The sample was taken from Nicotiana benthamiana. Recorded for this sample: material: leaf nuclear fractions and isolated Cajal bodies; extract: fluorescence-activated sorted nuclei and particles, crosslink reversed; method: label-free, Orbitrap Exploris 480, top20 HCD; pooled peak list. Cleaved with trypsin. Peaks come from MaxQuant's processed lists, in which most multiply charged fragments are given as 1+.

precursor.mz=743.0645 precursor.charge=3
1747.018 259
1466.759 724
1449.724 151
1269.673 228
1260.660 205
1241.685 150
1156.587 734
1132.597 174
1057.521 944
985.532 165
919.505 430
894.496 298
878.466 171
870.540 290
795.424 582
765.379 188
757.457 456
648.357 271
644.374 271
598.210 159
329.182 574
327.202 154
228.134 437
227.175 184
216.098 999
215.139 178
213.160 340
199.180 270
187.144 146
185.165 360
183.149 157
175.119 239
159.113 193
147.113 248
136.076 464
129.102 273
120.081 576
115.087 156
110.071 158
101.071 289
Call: LVITGQPEQLDNPWGITAFK
Estimated confidence: possible, 60%
Fragment ions: 101.071 -> immonium Q; 120.081 -> immonium F; 129.102 -> y1-H2O; 147.113 -> y1; 185.165 -> a2; 213.160 -> b2; 919.505 -> y8